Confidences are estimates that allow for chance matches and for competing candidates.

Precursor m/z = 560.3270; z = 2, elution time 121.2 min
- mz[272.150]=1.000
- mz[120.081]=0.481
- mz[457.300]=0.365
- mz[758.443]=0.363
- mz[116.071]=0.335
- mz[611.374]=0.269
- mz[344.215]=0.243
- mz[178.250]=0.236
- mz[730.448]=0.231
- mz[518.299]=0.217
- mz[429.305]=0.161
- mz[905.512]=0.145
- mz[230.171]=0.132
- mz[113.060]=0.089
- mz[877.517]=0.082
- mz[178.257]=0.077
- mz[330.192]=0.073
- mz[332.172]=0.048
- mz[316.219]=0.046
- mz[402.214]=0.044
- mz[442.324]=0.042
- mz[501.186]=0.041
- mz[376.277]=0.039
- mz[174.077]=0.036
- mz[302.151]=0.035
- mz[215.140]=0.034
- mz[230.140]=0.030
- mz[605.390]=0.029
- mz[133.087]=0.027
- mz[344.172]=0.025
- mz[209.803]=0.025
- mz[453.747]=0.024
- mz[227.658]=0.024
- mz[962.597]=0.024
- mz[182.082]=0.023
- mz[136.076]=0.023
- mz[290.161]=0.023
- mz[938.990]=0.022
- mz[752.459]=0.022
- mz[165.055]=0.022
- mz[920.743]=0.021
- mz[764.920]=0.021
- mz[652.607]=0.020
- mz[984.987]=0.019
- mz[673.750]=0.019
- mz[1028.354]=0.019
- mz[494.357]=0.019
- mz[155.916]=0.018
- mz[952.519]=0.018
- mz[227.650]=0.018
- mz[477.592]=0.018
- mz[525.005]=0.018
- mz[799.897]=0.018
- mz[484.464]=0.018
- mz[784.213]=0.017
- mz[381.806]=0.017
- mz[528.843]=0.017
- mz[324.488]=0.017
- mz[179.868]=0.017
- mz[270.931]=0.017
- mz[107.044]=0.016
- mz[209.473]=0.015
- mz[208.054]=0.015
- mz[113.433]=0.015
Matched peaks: 116.071 [y(1)], 215.140 [y(2)], 344.215 [b(1)], 457.300 [b(2)], 611.374 [b(4)], 758.443 [b(5)], 905.512 [b(6)], 316.219 [a(1)], 429.305 [a(2)], 730.448 [a(5)], 877.517 [a(6)], 302.151 [int. PGF], 120.081 [imm(F)], 230.171 [tag ion]
Rank 1: (tmt)-NIPGFFVP
Confidence: very high
Matched intensity: 52%
Bond coverage: 6 of 7
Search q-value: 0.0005
Protein: Serine-type D-Ala-D-Ala carboxypeptidase (Dhaf_2716, B8FWD0)
Protein positions: 345-352
Taxon: Desulfitobacterium hafniense
Cleavage: one end was not made by the enzyme
Stretches of unproven order: P3-G4

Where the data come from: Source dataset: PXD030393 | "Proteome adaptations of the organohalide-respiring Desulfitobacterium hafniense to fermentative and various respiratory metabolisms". The sample comes from Desulfitobacterium hafniense DCB-2. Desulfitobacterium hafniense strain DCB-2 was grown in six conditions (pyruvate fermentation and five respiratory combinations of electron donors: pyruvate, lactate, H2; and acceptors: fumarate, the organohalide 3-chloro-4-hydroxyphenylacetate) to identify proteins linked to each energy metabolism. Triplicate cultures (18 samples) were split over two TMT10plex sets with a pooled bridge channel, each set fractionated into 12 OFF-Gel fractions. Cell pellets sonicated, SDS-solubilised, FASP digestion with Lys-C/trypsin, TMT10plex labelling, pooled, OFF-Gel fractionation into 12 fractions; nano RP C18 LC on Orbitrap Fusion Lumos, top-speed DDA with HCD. Conditions of this sample: strain: DCB-2; material: cells; extract: OFF-Gel peptide fraction; fraction: 06. Protease used: trypsin. MS/MS on Orbitrap Fusion Lumos, fragmentation by HCD.